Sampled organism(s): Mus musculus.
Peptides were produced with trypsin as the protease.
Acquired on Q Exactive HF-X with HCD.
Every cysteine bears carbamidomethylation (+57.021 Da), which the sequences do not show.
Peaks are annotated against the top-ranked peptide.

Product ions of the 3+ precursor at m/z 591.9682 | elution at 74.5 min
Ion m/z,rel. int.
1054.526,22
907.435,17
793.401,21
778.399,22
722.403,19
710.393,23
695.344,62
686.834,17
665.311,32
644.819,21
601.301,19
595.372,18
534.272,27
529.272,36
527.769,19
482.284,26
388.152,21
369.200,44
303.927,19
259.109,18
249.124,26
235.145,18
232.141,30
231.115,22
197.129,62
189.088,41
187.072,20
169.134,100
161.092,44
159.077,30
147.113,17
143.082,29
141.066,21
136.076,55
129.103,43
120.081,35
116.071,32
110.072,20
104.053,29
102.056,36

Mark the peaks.
102.056 (immonium E) | 110.072 (immonium H) | 120.081 (immonium F) | 161.092 (a2) | 189.088 (b2) | 232.141 (y2) | 369.200 (y3) | 482.284 (y4) | 527.769 (y9^2) | 529.272 (y14^3) | 595.372 (y5) | 601.301 (y10^2) | 644.819 (y11^2) | 686.834 (y12-17^2) | 695.344 (y12^2) | 710.393 (y6) | 793.401 (y14^2) | 1054.526 (y9)

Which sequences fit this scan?
STPVTSFTNEDLLHGR
Estimated confidence: 90%
Probable co-eluting peptide: EFELMMQQK (2+, m/z 592.28): 147.113 (y1) | 534.272 (y4) | 665.311 (y5) | 778.399 (y6) | 907.435 (y7)